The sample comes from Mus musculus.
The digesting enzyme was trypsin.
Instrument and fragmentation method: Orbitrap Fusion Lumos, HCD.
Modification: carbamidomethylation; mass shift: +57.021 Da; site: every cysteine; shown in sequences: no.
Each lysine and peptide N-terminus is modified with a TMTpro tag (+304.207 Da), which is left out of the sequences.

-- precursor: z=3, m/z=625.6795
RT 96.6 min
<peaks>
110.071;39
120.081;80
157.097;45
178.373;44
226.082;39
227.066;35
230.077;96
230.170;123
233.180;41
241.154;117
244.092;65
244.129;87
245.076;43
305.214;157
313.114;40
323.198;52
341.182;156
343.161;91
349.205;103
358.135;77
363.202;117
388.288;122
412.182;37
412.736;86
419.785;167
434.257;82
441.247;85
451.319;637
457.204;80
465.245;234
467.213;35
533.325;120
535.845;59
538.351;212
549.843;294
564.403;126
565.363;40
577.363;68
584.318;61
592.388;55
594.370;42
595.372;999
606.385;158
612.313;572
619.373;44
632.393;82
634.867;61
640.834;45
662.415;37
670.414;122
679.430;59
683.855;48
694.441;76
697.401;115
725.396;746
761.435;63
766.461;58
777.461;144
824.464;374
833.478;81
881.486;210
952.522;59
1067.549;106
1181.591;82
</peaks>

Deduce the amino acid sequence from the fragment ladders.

The 3+ precursor at m/z 625.6795 corresponds to a neutral mass of 1874.017 Da.

We read the y series from the C-terminus, starting from water plus a proton (19.018):
y1 451.319: +432.301 = K(+304.21)
y2 538.351: +87.032 = S
y3 595.372: +57.021 = G
y4 694.441: +99.069 = V
From the final y ion to the whole peptide (MH+): 1180.58 = a gap that this step does not resolve

b series, N-terminal end first, starting from the mass of a proton (1.007):
b1 465.245: +464.238 = C(+57.02) with the terminal +304.21
b2 612.313: +147.068 = F
b3 725.396: +113.083 = L/I
b4 824.464: +99.068 = V
b5 881.486: +57.022 = G
b6 952.522: +71.036 = A
b7 1067.549: +115.027 = D
b8 1181.591: +114.042 = N

The matched peptide reads CFIVGADNVGSK and has a calculated mass of 1874.022 Da. Note that the steps do not separate L from I.

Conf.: 99%
Annotated peaks:
y1 +K 451.319
y2 +S 538.351
y3 +G 595.372
y4 +V 694.441
b1 +C 465.245
b2 +F 612.313
b3 +I 725.396
b4 +V 824.464
b5 +G 881.486
b6 +A 952.522
b7 +D 1067.549
b8 +N 1181.591
y3-H2O 577.363
a2 584.318
a3 697.401
VG internal 157.097
DN internal 230.077
GAD internal 244.092
VGS internal 244.129
VGAD internal 343.161
GADN internal 358.135
immonium F 120.081
whole tag 305.214